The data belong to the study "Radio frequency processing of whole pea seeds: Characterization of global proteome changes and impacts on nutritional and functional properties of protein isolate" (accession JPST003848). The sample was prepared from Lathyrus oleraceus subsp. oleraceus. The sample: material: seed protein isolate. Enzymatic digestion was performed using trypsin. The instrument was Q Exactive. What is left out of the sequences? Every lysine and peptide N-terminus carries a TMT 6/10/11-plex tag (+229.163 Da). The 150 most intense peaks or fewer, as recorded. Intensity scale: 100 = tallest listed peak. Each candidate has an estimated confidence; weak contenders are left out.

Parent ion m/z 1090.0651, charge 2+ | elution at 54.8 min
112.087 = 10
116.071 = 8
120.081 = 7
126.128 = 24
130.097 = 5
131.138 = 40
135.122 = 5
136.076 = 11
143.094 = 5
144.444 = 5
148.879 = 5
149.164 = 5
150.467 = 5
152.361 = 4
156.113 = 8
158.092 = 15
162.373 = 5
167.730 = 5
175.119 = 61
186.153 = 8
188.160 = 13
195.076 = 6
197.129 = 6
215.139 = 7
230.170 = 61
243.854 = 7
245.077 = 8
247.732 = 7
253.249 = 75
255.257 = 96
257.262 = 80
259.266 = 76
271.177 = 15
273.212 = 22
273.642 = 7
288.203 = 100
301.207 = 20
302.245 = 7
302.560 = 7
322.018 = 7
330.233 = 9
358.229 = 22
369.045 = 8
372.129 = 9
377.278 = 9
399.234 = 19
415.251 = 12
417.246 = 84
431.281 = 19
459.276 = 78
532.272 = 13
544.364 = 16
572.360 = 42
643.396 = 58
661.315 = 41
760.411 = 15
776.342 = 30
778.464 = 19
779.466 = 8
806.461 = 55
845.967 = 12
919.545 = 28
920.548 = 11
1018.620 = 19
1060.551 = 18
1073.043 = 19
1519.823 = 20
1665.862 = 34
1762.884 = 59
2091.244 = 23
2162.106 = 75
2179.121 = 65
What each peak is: 112.09 [Imm-R-NH3]; 126.13 [tag reporter]; 131.14 [tag reporter]; 136.08 [Imm-Y]; 158.09 [y1-NH3]; 175.12 [y1]; 197.13 [int TI-H2O]; 215.14 [int TI]; 230.17 [tag ion]; 245.08 [int DE]; 271.18 [y2-NH3]; 273.21 [a1]; 288.20 [y2]; 301.21 [b1]; 330.23 [a2]; 358.23 [b2]; 399.23 [y3-H2O]; 417.25 [y3]; 431.28 [a3]; 459.28 [b3]; 532.27 [y4]; 544.36 [a4]; 572.36 [b4]; 643.40 [b5]; 661.32 [y5]; 776.34 [y6]; 778.46 [a6]; 779.47 [a6 13C]; 806.46 [b6]; 919.55 [b7]; 920.55 [b7 13C]; 1018.62 [b8]; 1762.88 [b14]; 2179.12 [prec]
Candidate: AGTIAYLVNRDDEDELR - firm
Mass error: +1.7 ppm
Explained intensity: 60%
Backbone bonds with an ion: 14 of 16
Termini: one end was not made by the enzyme